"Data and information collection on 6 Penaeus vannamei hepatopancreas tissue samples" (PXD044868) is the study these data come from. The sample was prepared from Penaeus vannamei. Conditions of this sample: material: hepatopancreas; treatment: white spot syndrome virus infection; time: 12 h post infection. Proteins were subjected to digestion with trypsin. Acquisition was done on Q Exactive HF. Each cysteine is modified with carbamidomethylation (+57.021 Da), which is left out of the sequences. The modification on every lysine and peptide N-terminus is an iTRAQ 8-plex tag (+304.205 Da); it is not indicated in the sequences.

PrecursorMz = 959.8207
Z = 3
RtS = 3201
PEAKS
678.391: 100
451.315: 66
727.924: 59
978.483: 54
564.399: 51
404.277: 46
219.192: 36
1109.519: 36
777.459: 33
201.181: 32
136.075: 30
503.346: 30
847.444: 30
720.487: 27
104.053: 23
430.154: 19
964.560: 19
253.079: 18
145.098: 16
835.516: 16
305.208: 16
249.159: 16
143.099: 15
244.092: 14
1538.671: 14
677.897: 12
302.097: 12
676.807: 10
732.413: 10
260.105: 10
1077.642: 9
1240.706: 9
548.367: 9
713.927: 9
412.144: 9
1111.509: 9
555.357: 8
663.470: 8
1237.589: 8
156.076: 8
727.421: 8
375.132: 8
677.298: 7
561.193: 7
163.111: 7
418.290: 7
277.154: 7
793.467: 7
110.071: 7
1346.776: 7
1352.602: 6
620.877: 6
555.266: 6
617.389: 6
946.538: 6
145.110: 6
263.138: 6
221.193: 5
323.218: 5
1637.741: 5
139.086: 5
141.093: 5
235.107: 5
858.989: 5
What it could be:
  VVNDDMMQDADVYIEDGVIK (firm, 99%)
Elemental formula: C110[13C]14H201N29[15N]2O42S2; Monoisotopic mass: 2876.4397 Da; Bond coverage: 18 of 19; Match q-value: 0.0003; Protein match: dihydropyrimidinase (C7M84_013298, A0A3R7M0S1); Protein's organism: Penaeus vannamei; Precursor neutral mass: 2876.440 Da; Order not fixed by the main ion series: A10-D11
Marked peaks: immonium M (104.053); immonium Y (136.075); int(QD) (244.092); int(YI-CO) (249.159); int(MQ) (260.105); int(VY) (263.138); int(YI) (277.154); int(DAD) (302.097); int(MQD) (375.132); b1 (404.277); int(QDAD) (430.154); y1 (451.315); b2 (503.346); y2 (564.399); b3 (617.389); y3 (663.470); y4 (720.487); b4 (732.413); y5 (835.516); b5 (847.444); y6-H2O (946.538); y6 (964.560); b6 (978.483); y7 (1077.642); b7 (1109.519); b8 (1237.589); y8 (1240.706); b9 (1352.602); b11 (1538.671); b12 (1637.741)